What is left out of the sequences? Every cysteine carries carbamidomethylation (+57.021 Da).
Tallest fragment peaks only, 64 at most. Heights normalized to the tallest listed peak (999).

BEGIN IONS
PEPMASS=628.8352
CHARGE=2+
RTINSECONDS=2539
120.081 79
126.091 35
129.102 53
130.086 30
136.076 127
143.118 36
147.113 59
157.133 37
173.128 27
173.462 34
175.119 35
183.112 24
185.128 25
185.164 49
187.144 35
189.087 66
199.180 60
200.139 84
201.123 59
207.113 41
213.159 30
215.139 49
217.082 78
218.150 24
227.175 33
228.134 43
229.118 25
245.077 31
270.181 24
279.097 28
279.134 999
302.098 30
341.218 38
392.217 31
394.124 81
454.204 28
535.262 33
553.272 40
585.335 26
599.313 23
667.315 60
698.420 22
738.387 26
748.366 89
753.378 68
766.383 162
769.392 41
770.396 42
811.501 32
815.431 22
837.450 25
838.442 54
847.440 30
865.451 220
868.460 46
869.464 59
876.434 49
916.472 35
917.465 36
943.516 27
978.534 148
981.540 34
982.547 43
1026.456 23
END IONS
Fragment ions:
- 136.076: imm Y
- 185.164: int. VI-CO
- 213.159: int. VI
- 279.134: y2
- 392.217: y3
- 454.204: b5
- 535.262: b6-H2O
- 553.272: b6
- 667.315: b7
- 738.387: a8
- 748.366: b8-H2O
- 766.383: b8
- 847.440: b9-H2O
- 865.451: b9
- 978.534: b10
Sequence: ASAHSVNVVIPY (99%)
PTMs: none
Calculated monoisotopic mass: 1255.6561 Da
Mass error: -0.2 ppm
Backbone bonds with an ion: 6 of 11
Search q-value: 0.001
Neutral mass: 1255.656 Da

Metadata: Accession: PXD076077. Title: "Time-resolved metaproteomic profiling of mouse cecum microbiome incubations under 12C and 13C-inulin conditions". Protease used: trypsin. Run on Orbitrap Fusion, fragmented with HCD.